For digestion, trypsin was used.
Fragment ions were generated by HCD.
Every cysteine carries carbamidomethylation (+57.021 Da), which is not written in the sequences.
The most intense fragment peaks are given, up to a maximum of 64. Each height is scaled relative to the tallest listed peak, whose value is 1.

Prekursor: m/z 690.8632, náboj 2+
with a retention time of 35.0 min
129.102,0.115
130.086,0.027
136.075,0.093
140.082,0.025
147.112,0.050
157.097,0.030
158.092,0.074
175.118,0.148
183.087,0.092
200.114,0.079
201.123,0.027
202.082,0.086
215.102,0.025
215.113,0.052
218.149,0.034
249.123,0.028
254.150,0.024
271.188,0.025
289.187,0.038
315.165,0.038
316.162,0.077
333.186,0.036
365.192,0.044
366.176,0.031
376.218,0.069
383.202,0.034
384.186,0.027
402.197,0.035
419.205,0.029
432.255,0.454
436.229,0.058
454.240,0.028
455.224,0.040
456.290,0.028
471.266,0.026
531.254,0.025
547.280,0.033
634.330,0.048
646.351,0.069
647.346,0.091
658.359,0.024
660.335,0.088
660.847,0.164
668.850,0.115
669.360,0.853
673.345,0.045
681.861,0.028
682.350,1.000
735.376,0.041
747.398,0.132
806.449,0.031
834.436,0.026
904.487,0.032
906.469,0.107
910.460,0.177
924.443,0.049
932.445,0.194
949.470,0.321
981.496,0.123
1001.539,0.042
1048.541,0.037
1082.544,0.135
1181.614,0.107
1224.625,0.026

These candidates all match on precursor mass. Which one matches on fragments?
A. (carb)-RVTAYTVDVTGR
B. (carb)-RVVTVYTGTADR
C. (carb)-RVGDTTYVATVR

Chosen: A ((carb)-RVTAYTVDVTGR).

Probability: 0.99
Ions assigned: y1 (175.12), y3 (333.19), y4 (432.26), y5 (547.28), y6 (646.35), y7 (747.40), y8 (910.46), y9 (981.50), y10 (1082.54), y11 (1181.61), b1 (200.11), b4 (471.27), b5 (634.33), b6 (735.38), b7 (834.44), b8 (949.47), b9 (1048.54), y1-NH3 (158.09), y2-NH3 (215.11), y3-NH3 (316.16), y6-NH3 2+ (315.17), b3-NH3 (383.20), b4-NH3 (454.24), b8-NH3 (932.45), a2 (271.19), a7 (806.45), precursor-H2O 2+ (681.86), precursor-NH3 2+ (682.35), int. VT (201.12), int. VD (215.10), imm. Y (136.08)